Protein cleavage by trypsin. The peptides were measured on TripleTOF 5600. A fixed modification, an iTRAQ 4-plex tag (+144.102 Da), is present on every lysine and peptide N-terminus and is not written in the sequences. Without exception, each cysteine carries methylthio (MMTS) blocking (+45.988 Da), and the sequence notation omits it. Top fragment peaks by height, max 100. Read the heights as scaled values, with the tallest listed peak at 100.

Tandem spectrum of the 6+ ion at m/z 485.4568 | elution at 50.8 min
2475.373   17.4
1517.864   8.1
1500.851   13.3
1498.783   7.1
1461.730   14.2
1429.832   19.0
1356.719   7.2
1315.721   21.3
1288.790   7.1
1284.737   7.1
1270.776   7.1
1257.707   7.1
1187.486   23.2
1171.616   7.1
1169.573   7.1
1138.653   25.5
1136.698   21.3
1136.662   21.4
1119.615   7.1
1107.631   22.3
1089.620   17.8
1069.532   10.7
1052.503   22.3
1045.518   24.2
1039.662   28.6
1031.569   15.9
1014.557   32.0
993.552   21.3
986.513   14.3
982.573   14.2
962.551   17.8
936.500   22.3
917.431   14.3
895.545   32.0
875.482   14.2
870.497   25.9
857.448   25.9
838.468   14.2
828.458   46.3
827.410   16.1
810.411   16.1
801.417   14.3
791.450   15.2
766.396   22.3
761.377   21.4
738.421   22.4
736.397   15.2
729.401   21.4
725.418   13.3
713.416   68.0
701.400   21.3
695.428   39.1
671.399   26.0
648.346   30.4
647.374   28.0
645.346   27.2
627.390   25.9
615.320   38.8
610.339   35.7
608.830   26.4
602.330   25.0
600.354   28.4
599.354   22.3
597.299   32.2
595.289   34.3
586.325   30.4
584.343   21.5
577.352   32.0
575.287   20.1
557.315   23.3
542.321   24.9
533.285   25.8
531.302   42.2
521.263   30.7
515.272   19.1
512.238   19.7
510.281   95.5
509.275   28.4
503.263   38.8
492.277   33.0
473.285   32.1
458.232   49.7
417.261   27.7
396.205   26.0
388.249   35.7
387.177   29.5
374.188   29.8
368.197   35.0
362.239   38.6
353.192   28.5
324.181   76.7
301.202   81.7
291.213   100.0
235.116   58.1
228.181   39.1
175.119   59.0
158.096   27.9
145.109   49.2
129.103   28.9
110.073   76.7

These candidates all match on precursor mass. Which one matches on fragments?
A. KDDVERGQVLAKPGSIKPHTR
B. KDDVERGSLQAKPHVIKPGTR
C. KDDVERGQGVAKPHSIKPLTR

A fits best.

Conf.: firm, 99%
Peak assignments:
m/z 175.119: y1
m/z 510.281: y4
m/z 895.545: y6
m/z 982.573: y7
m/z 1136.662: y9
m/z 324.181: b3^2
m/z 875.482: b5
m/z 1031.569: b6
m/z 608.830: b8^2
m/z 1315.721: b9
m/z 396.205: y3-NH3
m/z 492.277: y4-H2O
m/z 729.401: b4-NH3
m/z 857.448: b5-H2O
m/z 1014.557: b6-NH3
m/z 627.390: int. PGSIK
m/z 110.073: imm. H
m/z 145.109: intact tag